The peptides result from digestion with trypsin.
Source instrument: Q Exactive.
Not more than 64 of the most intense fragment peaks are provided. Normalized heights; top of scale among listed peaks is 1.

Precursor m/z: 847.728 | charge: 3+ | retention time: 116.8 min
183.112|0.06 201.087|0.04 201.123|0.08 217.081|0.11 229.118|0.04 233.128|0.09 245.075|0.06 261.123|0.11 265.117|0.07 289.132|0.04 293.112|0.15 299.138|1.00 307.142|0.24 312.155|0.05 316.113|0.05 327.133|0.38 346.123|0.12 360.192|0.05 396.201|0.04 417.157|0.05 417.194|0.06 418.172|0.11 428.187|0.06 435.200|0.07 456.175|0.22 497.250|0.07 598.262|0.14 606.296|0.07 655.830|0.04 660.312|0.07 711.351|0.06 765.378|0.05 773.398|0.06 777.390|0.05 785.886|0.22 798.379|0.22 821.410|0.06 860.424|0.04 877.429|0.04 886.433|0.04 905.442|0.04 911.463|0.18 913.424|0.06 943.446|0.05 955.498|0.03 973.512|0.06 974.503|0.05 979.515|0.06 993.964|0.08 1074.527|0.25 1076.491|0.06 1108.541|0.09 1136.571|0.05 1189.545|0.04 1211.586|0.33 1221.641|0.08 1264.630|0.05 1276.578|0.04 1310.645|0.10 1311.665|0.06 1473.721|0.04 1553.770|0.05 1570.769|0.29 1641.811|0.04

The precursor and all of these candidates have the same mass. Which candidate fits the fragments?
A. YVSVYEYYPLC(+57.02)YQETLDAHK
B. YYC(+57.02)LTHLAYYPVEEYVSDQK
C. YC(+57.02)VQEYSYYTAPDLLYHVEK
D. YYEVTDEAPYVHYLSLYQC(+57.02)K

Final answer: D, YYEVTDEAPYVHYLSLYQC(+57.02)K. Matches (b and y ions) = 1 for A, 3 for B, 1 for C and 21 for D.

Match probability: 0.99
Fragment ions:
a2 299.138
b2 327.133
y9 1211.586
y12 1570.769
y8 1074.527
y2 307.142
b3 456.175
y12++ 785.886
y6 798.379
y7 911.463
internal YE 293.112
y4 598.262
internal TDE 346.123
y3-NH3 418.172
internal PY 261.123
internal TD 217.081
y10 1310.645
internal PY-CO 233.128
y16++ 993.964
internal VT 201.123
internal YE-CO 265.117
y3 435.200
internal PYVHY 660.312
internal PYVH 497.250
y9++ 606.296
y5 711.351
internal DE 245.075
internal VT-H2O 183.112
y13++ 821.410
internal PYVHYL 773.398
internal PYV 360.192
internal DEA 316.113
internal TDEA 417.157
y15++ 943.446
y2-H2O 289.132
y13 1641.811
y19++ 1189.545
y11 1473.721
internal EV 229.118
y10++ 655.830
internal EA 201.087